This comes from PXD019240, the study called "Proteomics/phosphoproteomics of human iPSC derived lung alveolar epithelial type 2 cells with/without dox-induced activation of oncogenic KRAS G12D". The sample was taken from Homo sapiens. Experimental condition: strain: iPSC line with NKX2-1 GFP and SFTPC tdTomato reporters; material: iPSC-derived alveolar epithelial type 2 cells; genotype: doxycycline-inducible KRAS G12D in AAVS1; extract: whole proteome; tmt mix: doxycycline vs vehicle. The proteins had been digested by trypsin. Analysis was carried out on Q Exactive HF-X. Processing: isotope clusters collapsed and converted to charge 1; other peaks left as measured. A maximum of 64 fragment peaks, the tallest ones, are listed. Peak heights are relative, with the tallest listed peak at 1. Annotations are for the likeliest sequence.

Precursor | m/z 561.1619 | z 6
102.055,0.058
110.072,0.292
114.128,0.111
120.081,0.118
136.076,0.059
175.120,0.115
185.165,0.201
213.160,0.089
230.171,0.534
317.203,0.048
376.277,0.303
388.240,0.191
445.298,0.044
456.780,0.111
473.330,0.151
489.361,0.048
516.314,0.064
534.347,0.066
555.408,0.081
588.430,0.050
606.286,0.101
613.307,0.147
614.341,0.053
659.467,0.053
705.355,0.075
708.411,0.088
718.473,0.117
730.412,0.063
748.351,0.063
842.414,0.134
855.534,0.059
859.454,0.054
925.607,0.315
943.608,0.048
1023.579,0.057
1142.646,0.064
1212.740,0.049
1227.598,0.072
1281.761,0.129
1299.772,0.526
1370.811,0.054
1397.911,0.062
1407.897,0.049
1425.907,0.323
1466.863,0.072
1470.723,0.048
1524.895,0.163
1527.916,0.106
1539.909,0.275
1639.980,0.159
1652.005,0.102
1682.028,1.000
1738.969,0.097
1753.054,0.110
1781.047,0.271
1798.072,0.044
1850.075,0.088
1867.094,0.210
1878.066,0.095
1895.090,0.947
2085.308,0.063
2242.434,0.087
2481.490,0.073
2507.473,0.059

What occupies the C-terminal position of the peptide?
The residue is lysine (K).

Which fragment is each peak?
376.277 [y1 +K[TMT6plex]]; 534.347 [y3 +AS]; 708.411 [y5 +SS]; 1212.740 [y7 +K[TMT6plex]F]; 1299.772 [y8 +S]; 1370.811 [y9 +A]; 317.203 [b1 +[TMT6plex]-S]; 388.240 [b2 +A]; 614.341 [b4 +PE]; 1425.907 [b7 +PK[TMT6plex]K[TMT6plex]]; 1652.005 [b9 +PE]; 1781.047 [b10 +E]; 1895.090 [b11 +N]; 2507.473 [b15]; 445.298 [y2-H2O]; 1281.761 [y8-H2O]; 1407.897 [b7-H2O]; 1878.066 [b11-NH3]; 1023.579 [b13-NH3^2]; 1397.911 [a7]; 1753.054 [a10]; 1867.094 [a11]; 102.055 [imm E]; 120.081 [imm F]; 230.171 [whole tag]

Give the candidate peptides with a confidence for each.
[TMT6plex]-SAPEPK[TMT6plex]K[TMT6plex]PEENPASK[TMT6plex]FSSASK[TMT6plex] - 0.99

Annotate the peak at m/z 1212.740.
The identity of the m/z 1212.740 peak is y7: the last 7 residues (KFSSASK), charge 1+.

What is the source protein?
Eukaryotic translation initiation factor 4B (EIF4B, P23588), residues 572 to 592.